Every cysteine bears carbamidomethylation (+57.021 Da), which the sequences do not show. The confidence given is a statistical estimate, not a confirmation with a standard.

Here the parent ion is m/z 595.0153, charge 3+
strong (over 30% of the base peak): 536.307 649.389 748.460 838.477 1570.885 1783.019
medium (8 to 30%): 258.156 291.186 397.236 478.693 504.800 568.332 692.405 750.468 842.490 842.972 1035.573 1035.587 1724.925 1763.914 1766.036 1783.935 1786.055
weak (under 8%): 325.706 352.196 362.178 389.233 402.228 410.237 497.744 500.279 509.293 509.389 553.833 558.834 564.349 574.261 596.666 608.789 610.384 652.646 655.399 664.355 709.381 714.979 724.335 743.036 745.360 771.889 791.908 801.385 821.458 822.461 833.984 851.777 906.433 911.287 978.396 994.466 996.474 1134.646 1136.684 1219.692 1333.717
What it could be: {"VITHLQEK[+86.0368]VIFLEK": "90%"}
Modified residues: hydroxyisobutyrylation on K8; Precursor error: -2.8 ppm; Share of listed intensity explained: 45%; Bond coverage: 9 of 13; Protein match: Golgin subfamily A member 1 (Golga1, Q9CW79); Protein positions: 292-305; Species: Mus musculus; Precursor neutral mass: 1782.024 Da; Residues whose order the peaks leave open: T3-L5, L12-K14
Ion assignments: int(ITH) at 352.196 | y3 at 389.233 | b7-H2O(2+) at 402.228 | b8-H2O(2+) at 509.293 | y4 at 536.307 | b9-H2O(2+) at 558.834 | b5 at 564.349 | y5 at 649.389 | b6 at 692.405 | y6 at 748.460 | b7 at 821.458 | y13-NH3(2+) at 833.984 | y13(2+) at 842.490 | b8 at 1035.587 | b9 at 1134.646 | y9 at 1219.692 | y12 at 1570.885

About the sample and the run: The sample was prepared from Mus musculus. The study asks whether protein lactylation drives the transition from acute kidney injury to chronic kidney disease in mice. Severe and moderate ischemic AKI models (35 or 25 min bilateral renal ischemia) were compared, and the lactylome of kidney tissue was profiled over time after injury. Digestion was done with trypsin. Spectra were acquired on timsTOF Pro. The peak lists were processed by MaxQuant, which moves fragments of known charge to their 1+ m/z.